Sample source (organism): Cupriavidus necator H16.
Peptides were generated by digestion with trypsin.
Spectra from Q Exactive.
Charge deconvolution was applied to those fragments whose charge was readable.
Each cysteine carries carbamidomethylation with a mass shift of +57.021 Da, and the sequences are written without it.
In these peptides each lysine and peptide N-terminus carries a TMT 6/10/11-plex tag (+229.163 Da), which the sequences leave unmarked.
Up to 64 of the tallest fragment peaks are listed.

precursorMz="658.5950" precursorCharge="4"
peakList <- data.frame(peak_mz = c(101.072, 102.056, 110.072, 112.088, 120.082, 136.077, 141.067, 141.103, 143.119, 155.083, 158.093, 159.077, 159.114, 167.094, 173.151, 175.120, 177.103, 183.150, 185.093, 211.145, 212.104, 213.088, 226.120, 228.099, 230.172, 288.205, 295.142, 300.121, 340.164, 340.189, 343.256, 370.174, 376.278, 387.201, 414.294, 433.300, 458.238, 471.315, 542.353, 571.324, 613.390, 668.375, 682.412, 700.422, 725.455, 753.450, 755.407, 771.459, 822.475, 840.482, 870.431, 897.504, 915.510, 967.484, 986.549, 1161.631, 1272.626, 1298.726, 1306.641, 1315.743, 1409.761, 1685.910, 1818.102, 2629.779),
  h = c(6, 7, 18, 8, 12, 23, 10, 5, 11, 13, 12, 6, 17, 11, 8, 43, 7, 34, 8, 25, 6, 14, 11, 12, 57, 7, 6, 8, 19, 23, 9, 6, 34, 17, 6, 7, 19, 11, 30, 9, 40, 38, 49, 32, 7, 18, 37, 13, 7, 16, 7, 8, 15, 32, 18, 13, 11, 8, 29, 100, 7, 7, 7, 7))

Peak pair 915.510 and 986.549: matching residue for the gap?
The separation is 71.039, consistent with alanine (A) at residue mass 71.037.

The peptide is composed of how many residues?
Residues: 26.

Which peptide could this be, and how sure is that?
LAGAASASGAPLEPGANPDSPIAPDR
Reliability: 99%

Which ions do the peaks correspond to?
| m/z | ion |
|---|---|
| 102.06 | imm(E) |
| 112.09 | imm(R-NH3) |
| 141.07 | internal-AS-H2O |
| 155.08 | internal-PG |
| 158.09 | y1-NH3 |
| 159.08 | internal-AS |
| 175.12 | y1 |
| 183.15 | internal-PL-CO |
| 185.09 | internal-SP |
| 211.15 | internal-PL |
| 212.10 | internal-NP |
| 213.09 | internal-PD |
| 226.12 | internal-GAP |
| 230.17 | intact tag |
| 300.12 | internal-PDS |
| 340.16 | internal-PGAN |
| 340.19 | internal-PLE |
| 343.26 | b1 |
| 370.17 | y3-NH3 |
| 387.20 | y3 |
| 414.29 | b2 |
| 458.24 | y4 |
| 471.32 | b3 |
| 542.35 | b4 |
| 571.32 | y5 |
| 613.39 | b5 |
| 668.38 | y6 |
| 682.41 | b6-H2O |
| 700.42 | b6 |
| 753.45 | b7-H2O |
| 755.41 | y7 |
| 771.46 | b7 |
| 840.48 | b8-H2O |
| 870.43 | y8 |
| 897.50 | b9-H2O |
| 915.51 | b9 |
| 967.48 | y9 |
| 986.55 | b10 |
| 1306.64 | y13 |

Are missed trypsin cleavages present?
Missed cleavages: none.

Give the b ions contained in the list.
b1, b2, b3, b4, b5, b6, b7, b9 and b10.